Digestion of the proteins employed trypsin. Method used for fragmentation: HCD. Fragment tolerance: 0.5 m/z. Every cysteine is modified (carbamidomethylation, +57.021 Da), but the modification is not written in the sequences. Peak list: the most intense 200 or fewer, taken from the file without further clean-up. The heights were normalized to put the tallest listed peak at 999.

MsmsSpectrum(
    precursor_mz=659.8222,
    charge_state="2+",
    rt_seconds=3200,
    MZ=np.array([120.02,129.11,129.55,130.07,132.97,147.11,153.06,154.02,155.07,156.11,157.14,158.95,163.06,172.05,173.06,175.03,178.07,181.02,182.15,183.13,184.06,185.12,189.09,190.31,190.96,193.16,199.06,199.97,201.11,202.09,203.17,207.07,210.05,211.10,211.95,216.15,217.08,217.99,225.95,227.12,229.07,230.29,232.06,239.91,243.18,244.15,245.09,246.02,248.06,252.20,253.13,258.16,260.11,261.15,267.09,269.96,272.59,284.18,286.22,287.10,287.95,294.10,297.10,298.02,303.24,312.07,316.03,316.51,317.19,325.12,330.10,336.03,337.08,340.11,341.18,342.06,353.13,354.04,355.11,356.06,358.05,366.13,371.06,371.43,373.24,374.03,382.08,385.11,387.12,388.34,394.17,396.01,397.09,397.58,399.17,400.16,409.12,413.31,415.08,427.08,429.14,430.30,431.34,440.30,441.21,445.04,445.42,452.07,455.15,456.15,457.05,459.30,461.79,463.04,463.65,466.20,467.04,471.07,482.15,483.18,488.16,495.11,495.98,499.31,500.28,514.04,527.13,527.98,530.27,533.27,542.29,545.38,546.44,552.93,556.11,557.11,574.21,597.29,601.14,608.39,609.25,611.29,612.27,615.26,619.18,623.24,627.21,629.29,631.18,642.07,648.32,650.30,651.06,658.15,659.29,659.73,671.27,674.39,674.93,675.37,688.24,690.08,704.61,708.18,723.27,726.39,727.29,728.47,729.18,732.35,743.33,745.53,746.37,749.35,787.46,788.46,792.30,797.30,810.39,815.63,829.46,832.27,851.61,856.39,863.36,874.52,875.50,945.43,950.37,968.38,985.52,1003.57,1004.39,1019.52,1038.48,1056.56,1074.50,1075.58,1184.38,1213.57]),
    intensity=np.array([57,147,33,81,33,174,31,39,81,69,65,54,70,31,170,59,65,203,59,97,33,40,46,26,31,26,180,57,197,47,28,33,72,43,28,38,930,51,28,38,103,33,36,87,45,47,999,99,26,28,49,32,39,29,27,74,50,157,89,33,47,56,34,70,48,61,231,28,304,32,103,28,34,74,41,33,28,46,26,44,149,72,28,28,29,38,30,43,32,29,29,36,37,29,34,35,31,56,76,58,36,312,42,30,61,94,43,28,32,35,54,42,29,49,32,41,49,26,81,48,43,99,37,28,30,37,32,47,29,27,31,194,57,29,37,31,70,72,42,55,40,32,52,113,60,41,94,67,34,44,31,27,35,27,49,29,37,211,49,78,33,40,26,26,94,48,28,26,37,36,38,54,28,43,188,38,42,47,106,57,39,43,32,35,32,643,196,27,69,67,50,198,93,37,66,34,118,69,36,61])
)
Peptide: DEAESIEDLGIK (very high, 99%)
PTMs: none
Elemental formula: C55H91N13O24
Error: -0.1 ppm
Bonds covered: 10 of 11
Measured neutral mass: 1317.630 Da
Specificity: one end was not made by the enzyme
Residues whose order the peaks leave open: D1-E2
Marked peaks:
y1-H2O 129.11
y1 147.11
a2 217.08
b2 245.09
y2 260.11
b3 316.03
y3 317.19
y4 430.30
y4 13C 431.34
b4 445.04
y5 545.38
y5 13C 546.44
b6-H2O 627.21
y6 674.39
y7 787.46
y7 13C 788.46
y8 874.52
y8 13C 875.50
y9 1003.57
y9 13C 1004.39
y10-H2O 1056.56
y10 1074.50
y10 13C 1075.58